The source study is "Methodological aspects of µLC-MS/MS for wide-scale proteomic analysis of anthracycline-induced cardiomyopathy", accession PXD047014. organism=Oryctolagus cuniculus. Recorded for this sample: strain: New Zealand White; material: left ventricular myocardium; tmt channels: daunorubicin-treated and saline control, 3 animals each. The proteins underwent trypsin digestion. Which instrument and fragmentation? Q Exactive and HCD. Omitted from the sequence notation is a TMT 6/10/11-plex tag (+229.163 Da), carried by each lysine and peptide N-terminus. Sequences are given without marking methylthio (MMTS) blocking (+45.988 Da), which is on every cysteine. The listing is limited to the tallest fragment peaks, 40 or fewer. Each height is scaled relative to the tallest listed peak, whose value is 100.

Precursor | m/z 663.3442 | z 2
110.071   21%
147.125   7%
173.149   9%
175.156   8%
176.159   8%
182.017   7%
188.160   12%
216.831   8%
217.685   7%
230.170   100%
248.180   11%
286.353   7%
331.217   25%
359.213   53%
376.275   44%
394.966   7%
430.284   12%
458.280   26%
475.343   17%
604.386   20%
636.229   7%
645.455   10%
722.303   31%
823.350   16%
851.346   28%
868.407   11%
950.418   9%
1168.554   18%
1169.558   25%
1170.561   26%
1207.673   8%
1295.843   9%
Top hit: EVCDEVK - very strong, 98%
Modifications: only the fixed ones
Formula: C50[13C]8H98N10[15N]2O18S2
Calculated mass: 1324.6773 Da
Share of listed intensity explained: 65%
Protein match: Serine hydroxymethyltransferase, mitochondrial (SHMT2, P14519)
Location: 239-245
Neutral mass: 1324.674 Da
Order not shown by the fragments: C3-D4
Interpreted peaks: {"230.170": "intact tag", "331.217": "a1", "359.213": "b1", "376.275": "y1", "430.284": "a2", "458.280": "b2", "475.343": "y2", "604.386": "y3", "722.303": "b4", "823.350": "a5", "851.346": "b5", "868.407": "y5", "950.418": "b6"}